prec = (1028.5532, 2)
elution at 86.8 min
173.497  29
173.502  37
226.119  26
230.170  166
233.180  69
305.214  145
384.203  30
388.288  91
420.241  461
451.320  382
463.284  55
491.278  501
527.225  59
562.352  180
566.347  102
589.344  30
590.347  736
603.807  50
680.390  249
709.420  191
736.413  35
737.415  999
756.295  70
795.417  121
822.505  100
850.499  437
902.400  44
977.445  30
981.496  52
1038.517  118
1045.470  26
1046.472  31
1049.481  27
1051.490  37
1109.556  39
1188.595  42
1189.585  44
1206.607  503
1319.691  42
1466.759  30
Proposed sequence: [TMTpro]-DAVFIPAGWDNDK[TMTpro]
Confidence: 99%
Calculated monoisotopic mass: 2055.0922 Da; Mass error: -0.2 ppm; Matched intensity: 88%; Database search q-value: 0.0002; From protein: Cytoplasmic dynein 1 light intermediate chain 1 (Dync1li1, Q9QXU8); Species: Rattus norvegicus; Measured neutral mass: 2055.092 Da
Peak annotations:
m/z 737.42: b4
m/z 590.35: b3
m/z 1206.61: y8
m/z 491.28: b2
m/z 420.24: b1
m/z 850.50: b5
m/z 451.32: y1
m/z 680.39: y3
m/z 709.42: a4
m/z 562.35: a3
m/z 305.21: cleaved tag
m/z 795.42: y4
m/z 1038.52: y6
m/z 566.35: y2
m/z 822.51: a5
m/z 527.23: int(PAGWD)
m/z 463.28: a2
m/z 981.50: y5
m/z 603.81: y8++
m/z 1189.59: y8-NH3
m/z 1319.69: y9
m/z 1188.60: y8-H2O
m/z 1109.56: y7
m/z 1466.76: y10
m/z 226.12: int(PAG)

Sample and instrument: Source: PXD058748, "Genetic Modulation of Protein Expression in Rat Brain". Species sampled: Rattus norvegicus. Experimental condition: material: whole brain. The protein sample was treated with trypsin for digestion. MS2 spectra: HCD, acquired on Orbitrap Fusion.